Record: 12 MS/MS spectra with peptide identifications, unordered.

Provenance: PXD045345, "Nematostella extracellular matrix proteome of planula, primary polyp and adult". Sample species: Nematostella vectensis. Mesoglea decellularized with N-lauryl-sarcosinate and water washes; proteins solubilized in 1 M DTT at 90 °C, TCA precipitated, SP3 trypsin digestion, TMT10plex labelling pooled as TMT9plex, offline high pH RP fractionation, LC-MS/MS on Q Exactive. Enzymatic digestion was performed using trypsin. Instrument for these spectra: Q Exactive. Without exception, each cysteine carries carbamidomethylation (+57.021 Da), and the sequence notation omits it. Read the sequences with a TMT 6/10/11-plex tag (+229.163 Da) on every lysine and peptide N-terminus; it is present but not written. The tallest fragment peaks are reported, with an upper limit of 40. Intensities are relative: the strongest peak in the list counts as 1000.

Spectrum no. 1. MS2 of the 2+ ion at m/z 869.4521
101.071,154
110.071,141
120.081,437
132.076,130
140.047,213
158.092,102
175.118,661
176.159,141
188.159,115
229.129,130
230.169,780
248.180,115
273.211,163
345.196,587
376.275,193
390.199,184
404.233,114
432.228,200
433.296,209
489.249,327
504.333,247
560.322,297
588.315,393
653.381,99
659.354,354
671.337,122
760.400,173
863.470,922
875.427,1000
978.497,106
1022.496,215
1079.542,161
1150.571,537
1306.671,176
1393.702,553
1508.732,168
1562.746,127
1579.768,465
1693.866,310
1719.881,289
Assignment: DSGVATDFQQTLAR (0.99)
Marked peaks:
101.071,154 = Q immonium
110.071,141 = none
120.081,437 = F immonium
132.076,130 = none
140.047,213 = none
158.092,102 = y1-NH3+
175.118,661 = y1+
176.159,141 = none
188.159,115 = none
229.129,130 = y2-NH3+
230.169,780 = tag ion
248.180,115 = none
273.211,163 = none
345.196,587 = b1+
376.275,193 = none
390.199,184 = none
404.233,114 = a2+
432.228,200 = b2+
433.296,209 = none
489.249,327 = b3+
504.333,247 = none
560.322,297 = a4+
588.315,393 = b4+
653.381,99 = none
659.354,354 = b5+
671.337,122 = none
760.400,173 = b6+
863.470,922 = y7+
875.427,1000 = b7+
978.497,106 = y8+
1022.496,215 = b8+
1079.542,161 = y9+
1150.571,537 = none
1306.671,176 = y12+
1393.702,553 = y13+
1508.732,168 = none
1562.746,127 = none
1579.768,465 = none
1693.866,310 = none
1719.881,289 = none

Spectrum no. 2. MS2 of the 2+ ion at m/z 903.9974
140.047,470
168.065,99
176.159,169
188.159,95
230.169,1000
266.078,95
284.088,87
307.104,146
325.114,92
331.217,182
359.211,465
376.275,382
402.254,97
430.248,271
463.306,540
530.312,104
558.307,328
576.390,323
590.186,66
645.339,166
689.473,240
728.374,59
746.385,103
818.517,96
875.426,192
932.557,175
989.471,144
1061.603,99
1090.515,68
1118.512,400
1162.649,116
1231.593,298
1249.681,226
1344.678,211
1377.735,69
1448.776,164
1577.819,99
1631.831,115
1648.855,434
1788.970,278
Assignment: EAQSTENELLSK (0.99)
Marked peaks:
140.047,470 = none
168.065,99 = none
176.159,169 = none
188.159,95 = none
230.169,1000 = tag ion
266.078,95 = none
284.088,87 = none
307.104,146 = none
325.114,92 = none
331.217,182 = a1+
359.211,465 = b1+
376.275,382 = y1+
402.254,97 = a2+
430.248,271 = b2+
463.306,540 = y2+
530.312,104 = a3+
558.307,328 = b3+
576.390,323 = y3+
590.186,66 = none
645.339,166 = b4+
689.473,240 = y4+
728.374,59 = b5-H2O+
746.385,103 = b5+
818.517,96 = y5+
875.426,192 = b6+
932.557,175 = y6+
989.471,144 = b7+
1061.603,99 = y7+
1090.515,68 = a8+
1118.512,400 = b8+
1162.649,116 = y8+
1231.593,298 = b9+
1249.681,226 = y9+
1344.678,211 = b10+
1377.735,69 = y10+
1448.776,164 = y11+
1577.819,99 = none
1631.831,115 = none
1648.855,434 = none
1788.970,278 = none

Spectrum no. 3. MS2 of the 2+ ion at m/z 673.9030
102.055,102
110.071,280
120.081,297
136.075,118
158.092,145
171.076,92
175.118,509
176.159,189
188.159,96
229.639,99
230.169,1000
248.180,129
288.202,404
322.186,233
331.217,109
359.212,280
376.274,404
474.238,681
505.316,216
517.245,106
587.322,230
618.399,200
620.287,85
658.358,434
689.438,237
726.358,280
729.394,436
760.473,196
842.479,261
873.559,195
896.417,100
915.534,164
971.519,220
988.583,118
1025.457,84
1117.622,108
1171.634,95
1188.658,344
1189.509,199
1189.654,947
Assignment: EDLAALEK (0.99)
Marked peaks:
102.055,102 = E immonium
110.071,280 = none
120.081,297 = none
136.075,118 = none
158.092,145 = none
171.076,92 = none
175.118,509 = none
176.159,189 = none
188.159,96 = none
229.639,99 = none
230.169,1000 = tag ion
248.180,129 = none
288.202,404 = none
322.186,233 = none
331.217,109 = a1+
359.212,280 = b1+
376.274,404 = y1+
474.238,681 = b2+
505.316,216 = y2+
517.245,106 = none
587.322,230 = b3+
618.399,200 = y3+
620.287,85 = none
658.358,434 = b4+
689.438,237 = y4+
726.358,280 = none
729.394,436 = b5+
760.473,196 = y5+
842.479,261 = b6+
873.559,195 = y6+
896.417,100 = none
915.534,164 = none
971.519,220 = b7+
988.583,118 = y7+
1025.457,84 = none
1117.622,108 = none
1171.634,95 = none
1188.658,344 = none
1189.509,199 = none
1189.654,947 = none

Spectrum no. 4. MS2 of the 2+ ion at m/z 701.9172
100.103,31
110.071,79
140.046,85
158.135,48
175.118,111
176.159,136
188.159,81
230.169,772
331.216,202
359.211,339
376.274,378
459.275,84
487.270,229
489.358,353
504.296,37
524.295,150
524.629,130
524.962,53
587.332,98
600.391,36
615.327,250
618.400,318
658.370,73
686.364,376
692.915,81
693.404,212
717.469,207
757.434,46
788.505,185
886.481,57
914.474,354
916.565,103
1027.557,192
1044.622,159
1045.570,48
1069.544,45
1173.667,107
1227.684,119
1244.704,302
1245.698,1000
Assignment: EQQAVELK (0.99)
Marked peaks:
100.103,31 = none
110.071,79 = none
140.046,85 = none
158.135,48 = none
175.118,111 = none
176.159,136 = none
188.159,81 = none
230.169,772 = tag ion
331.216,202 = a1+
359.211,339 = b1+
376.274,378 = y1+
459.275,84 = a2+
487.270,229 = b2+
489.358,353 = y2+
504.296,37 = none
524.295,150 = none
524.629,130 = none
524.962,53 = none
587.332,98 = a3+
600.391,36 = y3-H2O+
615.327,250 = b3+
618.400,318 = y3+
658.370,73 = a4+
686.364,376 = b4+
692.915,81 = precursor-H2O++
693.404,212 = precursor-NH3++
717.469,207 = y4+
757.434,46 = none
788.505,185 = y5+
886.481,57 = a6+
914.474,354 = b6+
916.565,103 = y6+
1027.557,192 = b7+
1044.622,159 = y7+
1045.570,48 = none
1069.544,45 = none
1173.667,107 = none
1227.684,119 = none
1244.704,302 = none
1245.698,1000 = none

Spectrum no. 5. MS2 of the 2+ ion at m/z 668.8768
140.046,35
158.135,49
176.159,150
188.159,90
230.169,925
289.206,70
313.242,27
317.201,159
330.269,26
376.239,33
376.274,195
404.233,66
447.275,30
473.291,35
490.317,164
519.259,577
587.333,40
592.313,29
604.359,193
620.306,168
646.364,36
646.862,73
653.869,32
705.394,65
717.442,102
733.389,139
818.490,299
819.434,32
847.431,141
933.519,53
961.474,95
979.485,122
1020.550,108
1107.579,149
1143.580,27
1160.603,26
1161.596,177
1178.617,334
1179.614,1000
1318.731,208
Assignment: SSDTLNNK (0.99)
Marked peaks:
140.046,35 = none
158.135,49 = none
176.159,150 = none
188.159,90 = none
230.169,925 = tag ion
289.206,70 = a1+
313.242,27 = none
317.201,159 = b1+
330.269,26 = none
376.239,33 = a2+
376.274,195 = y1+
404.233,66 = b2+
447.275,30 = none
473.291,35 = y2-NH3+
490.317,164 = y2+
519.259,577 = b3+
587.333,40 = y3-NH3+
592.313,29 = a4+
604.359,193 = y3+
620.306,168 = b4+
646.364,36 = none
646.862,73 = none
653.869,32 = none
705.394,65 = a5+
717.442,102 = y4+
733.389,139 = b5+
818.490,299 = y5+
819.434,32 = a6+
847.431,141 = b6+
933.519,53 = y6+
961.474,95 = b7+
979.485,122 = none
1020.550,108 = y7+
1107.579,149 = none
1143.580,27 = none
1160.603,26 = none
1161.596,177 = none
1178.617,334 = none
1179.614,1000 = none
1318.731,208 = none

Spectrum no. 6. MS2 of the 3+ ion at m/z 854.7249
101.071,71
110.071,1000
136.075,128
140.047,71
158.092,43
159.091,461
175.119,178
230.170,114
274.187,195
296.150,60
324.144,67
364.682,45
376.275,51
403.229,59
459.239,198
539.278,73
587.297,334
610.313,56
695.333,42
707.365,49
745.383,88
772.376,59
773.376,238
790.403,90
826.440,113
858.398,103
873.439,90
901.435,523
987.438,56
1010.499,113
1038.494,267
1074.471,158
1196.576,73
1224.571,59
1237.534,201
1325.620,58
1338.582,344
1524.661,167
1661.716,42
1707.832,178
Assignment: NDQWQHWTYSEYYEEVR (0.99)
Marked peaks:
101.071,71 = Q immonium
110.071,1000 = H immonium
136.075,128 = Y immonium
140.047,71 = none
158.092,43 = y1-NH3+
159.091,461 = W immonium
175.119,178 = y1+
230.170,114 = tag ion
274.187,195 = y2+
296.150,60 = internal HW-CO
324.144,67 = internal HW
364.682,45 = none
376.275,51 = none
403.229,59 = y3+
459.239,198 = b2+
539.278,73 = none
587.297,334 = b3+
610.313,56 = none
695.333,42 = y5+
707.365,49 = none
745.383,88 = a4+
772.376,59 = none
773.376,238 = b4+
790.403,90 = none
826.440,113 = none
858.398,103 = y6+
873.439,90 = a5+
901.435,523 = b5+
987.438,56 = y7+
1010.499,113 = a6+
1038.494,267 = b6+
1074.471,158 = y8+
1196.576,73 = a7+
1224.571,59 = b7+
1237.534,201 = y9+
1325.620,58 = b8+
1338.582,344 = y10+
1524.661,167 = y11+
1661.716,42 = y12+
1707.832,178 = none

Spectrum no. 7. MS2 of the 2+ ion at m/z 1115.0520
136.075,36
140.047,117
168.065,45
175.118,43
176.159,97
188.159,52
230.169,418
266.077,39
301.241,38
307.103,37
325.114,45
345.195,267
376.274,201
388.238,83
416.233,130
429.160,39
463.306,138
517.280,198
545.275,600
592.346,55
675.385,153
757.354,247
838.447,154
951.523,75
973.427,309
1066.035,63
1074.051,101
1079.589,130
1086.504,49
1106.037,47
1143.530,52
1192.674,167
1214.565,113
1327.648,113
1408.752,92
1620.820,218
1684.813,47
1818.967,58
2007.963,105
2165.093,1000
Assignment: DAEPDTDLGALYM[Oxidation]ESK (0.99)
Marked peaks:
136.075,36 = Y immonium
140.047,117 = none
168.065,45 = none
175.118,43 = none
176.159,97 = none
188.159,52 = none
230.169,418 = tag ion
266.077,39 = none
301.241,38 = none
307.103,37 = none
325.114,45 = none
345.195,267 = b1+
376.274,201 = y1+
388.238,83 = a2+
416.233,130 = b2+
429.160,39 = internal PDTD
463.306,138 = y2+
517.280,198 = a3+
545.275,600 = b3+
592.346,55 = y3+
675.385,153 = y4-CH4SO+
757.354,247 = b5+
838.447,154 = y5-CH4SO+
951.523,75 = y6-CH4SO+
973.427,309 = b7+
1066.035,63 = none
1074.051,101 = none
1079.589,130 = y8-CH4SO+
1086.504,49 = b8+
1106.037,47 = precursor-H2O++
1143.530,52 = b9+
1192.674,167 = y9-CH4SO+
1214.565,113 = b10+
1327.648,113 = b11+
1408.752,92 = y11-CH4SO+
1620.820,218 = y13-CH4SO+
1684.813,47 = y13+
1818.967,58 = none
2007.963,105 = none
2165.093,1000 = none

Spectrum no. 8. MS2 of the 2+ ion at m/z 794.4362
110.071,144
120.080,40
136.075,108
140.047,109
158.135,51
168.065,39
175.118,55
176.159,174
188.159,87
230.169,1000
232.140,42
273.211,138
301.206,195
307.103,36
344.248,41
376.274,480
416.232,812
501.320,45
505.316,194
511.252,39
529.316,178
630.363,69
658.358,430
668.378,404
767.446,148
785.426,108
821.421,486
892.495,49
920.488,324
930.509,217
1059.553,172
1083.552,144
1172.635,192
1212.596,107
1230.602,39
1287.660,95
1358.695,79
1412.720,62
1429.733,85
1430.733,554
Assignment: ADIEYVYEK (0.99)
Marked peaks:
110.071,144 = none
120.080,40 = none
136.075,108 = Y immonium
140.047,109 = none
158.135,51 = none
168.065,39 = none
175.118,55 = none
176.159,174 = none
188.159,87 = none
230.169,1000 = tag ion
232.140,42 = none
273.211,138 = a1+
301.206,195 = b1+
307.103,36 = none
344.248,41 = none
376.274,480 = y1+
416.232,812 = b2+
501.320,45 = a3+
505.316,194 = y2+
511.252,39 = none
529.316,178 = b3+
630.363,69 = a4+
658.358,430 = b4+
668.378,404 = y3+
767.446,148 = y4+
785.426,108 = precursor-H2O++
821.421,486 = b5+
892.495,49 = a6+
920.488,324 = b6+
930.509,217 = y5+
1059.553,172 = y6+
1083.552,144 = b7+
1172.635,192 = y7+
1212.596,107 = b8+
1230.602,39 = none
1287.660,95 = y8+
1358.695,79 = none
1412.720,62 = none
1429.733,85 = none
1430.733,554 = none

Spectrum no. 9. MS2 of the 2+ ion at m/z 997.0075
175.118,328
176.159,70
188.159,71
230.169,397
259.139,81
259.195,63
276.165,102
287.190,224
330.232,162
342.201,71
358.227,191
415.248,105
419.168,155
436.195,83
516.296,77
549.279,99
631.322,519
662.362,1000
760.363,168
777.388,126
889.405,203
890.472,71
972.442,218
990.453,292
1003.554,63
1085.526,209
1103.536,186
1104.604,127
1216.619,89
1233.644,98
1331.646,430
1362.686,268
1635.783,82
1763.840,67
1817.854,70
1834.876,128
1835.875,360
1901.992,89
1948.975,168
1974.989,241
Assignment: GAGTDEETLIDILCTR (0.99)
Marked peaks:
175.118,328 = y1+
176.159,70 = none
188.159,71 = none
230.169,397 = tag ion
259.139,81 = y2-NH3+
259.195,63 = a1+
276.165,102 = y2+
287.190,224 = b1+
330.232,162 = a2+
342.201,71 = internal LID
358.227,191 = b2+
415.248,105 = b3+
419.168,155 = y3-NH3+
436.195,83 = y3+
516.296,77 = b4+
549.279,99 = y4+
631.322,519 = b5+
662.362,1000 = y5+
760.363,168 = b6+
777.388,126 = y6+
889.405,203 = b7+
890.472,71 = y7+
972.442,218 = b8-H2O+
990.453,292 = b8+
1003.554,63 = y8+
1085.526,209 = b9-H2O+
1103.536,186 = b9+
1104.604,127 = y9+
1216.619,89 = b10+
1233.644,98 = y10+
1331.646,430 = b11+
1362.686,268 = y11+
1635.783,82 = y14+
1763.840,67 = none
1817.854,70 = none
1834.876,128 = none
1835.875,360 = none
1901.992,89 = none
1948.975,168 = none
1974.989,241 = none

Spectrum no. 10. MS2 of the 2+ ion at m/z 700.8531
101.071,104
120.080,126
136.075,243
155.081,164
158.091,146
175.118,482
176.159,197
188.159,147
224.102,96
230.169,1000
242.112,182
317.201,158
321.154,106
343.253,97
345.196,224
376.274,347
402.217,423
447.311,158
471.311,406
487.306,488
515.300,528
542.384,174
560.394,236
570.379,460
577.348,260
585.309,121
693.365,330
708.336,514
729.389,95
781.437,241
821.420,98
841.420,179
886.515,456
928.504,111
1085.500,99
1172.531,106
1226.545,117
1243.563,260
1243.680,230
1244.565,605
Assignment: SFEDINQYR (0.99)
Marked peaks:
101.071,104 = Q immonium
120.080,126 = F immonium
136.075,243 = Y immonium
155.081,164 = none
158.091,146 = y1-NH3+
175.118,482 = y1+
176.159,197 = none
188.159,147 = none
224.102,96 = none
230.169,1000 = tag ion
242.112,182 = none
317.201,158 = b1+
321.154,106 = y2-NH3+
343.253,97 = none
345.196,224 = none
376.274,347 = none
402.217,423 = none
447.311,158 = none
471.311,406 = none
487.306,488 = none
515.300,528 = none
542.384,174 = none
560.394,236 = none
570.379,460 = none
577.348,260 = none
585.309,121 = none
693.365,330 = y5+
708.336,514 = b4+
729.389,95 = none
781.437,241 = none
821.420,98 = b5+
841.420,179 = none
886.515,456 = none
928.504,111 = none
1085.500,99 = none
1172.531,106 = none
1226.545,117 = none
1243.563,260 = none
1243.680,230 = none
1244.565,605 = none

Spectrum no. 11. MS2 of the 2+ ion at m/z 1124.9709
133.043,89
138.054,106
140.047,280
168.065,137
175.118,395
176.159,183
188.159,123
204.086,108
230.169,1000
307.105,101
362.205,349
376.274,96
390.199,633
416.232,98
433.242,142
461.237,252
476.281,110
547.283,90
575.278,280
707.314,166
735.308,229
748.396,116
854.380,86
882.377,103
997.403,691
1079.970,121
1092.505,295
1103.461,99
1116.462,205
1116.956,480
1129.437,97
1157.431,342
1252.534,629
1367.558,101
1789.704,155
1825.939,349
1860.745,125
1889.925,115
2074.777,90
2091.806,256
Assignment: CANCFDCPSCGNTLSTR (0.99)
Marked peaks:
133.043,89 = C(cam) immonium
138.054,106 = none
140.047,280 = none
168.065,137 = none
175.118,395 = y1+
176.159,183 = none
188.159,123 = none
204.086,108 = none
230.169,1000 = tag ion
307.105,101 = none
362.205,349 = a1+
376.274,96 = none
390.199,633 = b1+
416.232,98 = none
433.242,142 = a2+
461.237,252 = b2+
476.281,110 = y4+
547.283,90 = a3+
575.278,280 = b3+
707.314,166 = a4+
735.308,229 = b4+
748.396,116 = y7+
854.380,86 = a5+
882.377,103 = b5+
997.403,691 = b6+
1079.970,121 = none
1092.505,295 = y10+
1103.461,99 = none
1116.462,205 = precursor-NH3++
1116.956,480 = precursor-NH3++ isotope
1129.437,97 = a7+
1157.431,342 = b7+
1252.534,629 = y11+
1367.558,101 = y12+
1789.704,155 = none
1825.939,349 = none
1860.745,125 = none
1889.925,115 = none
2074.777,90 = none
2091.806,256 = none

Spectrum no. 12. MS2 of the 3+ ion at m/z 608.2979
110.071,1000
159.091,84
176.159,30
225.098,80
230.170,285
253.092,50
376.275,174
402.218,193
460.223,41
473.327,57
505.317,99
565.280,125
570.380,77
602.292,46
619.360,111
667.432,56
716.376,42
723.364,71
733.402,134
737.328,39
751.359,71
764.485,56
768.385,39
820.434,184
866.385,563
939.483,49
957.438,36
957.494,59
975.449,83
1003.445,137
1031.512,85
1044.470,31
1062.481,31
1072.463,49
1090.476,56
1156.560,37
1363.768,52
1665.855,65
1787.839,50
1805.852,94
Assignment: GDYWDHSNNEK (0.99)
Marked peaks:
110.071,1000 = H immonium
159.091,84 = W immonium
176.159,30 = none
225.098,80 = internal HS
230.170,285 = tag ion
253.092,50 = internal DH
376.275,174 = y1+
402.218,193 = b2+
460.223,41 = none
473.327,57 = none
505.317,99 = y2+
565.280,125 = b3+
570.380,77 = none
602.292,46 = precursor-H2O+++
619.360,111 = y3+
667.432,56 = none
716.376,42 = y4-NH3+
723.364,71 = a4+
733.402,134 = y4+
737.328,39 = none
751.359,71 = b4+
764.485,56 = none
768.385,39 = none
820.434,184 = y5+
866.385,563 = b5+
939.483,49 = y6-H2O+
957.438,36 = none
957.494,59 = y6+
975.449,83 = a6+
1003.445,137 = b6+
1031.512,85 = none
1044.470,31 = none
1062.481,31 = a7+
1072.463,49 = b7-H2O+
1090.476,56 = b7+
1156.560,37 = none
1363.768,52 = none
1665.855,65 = none
1787.839,50 = none
1805.852,94 = none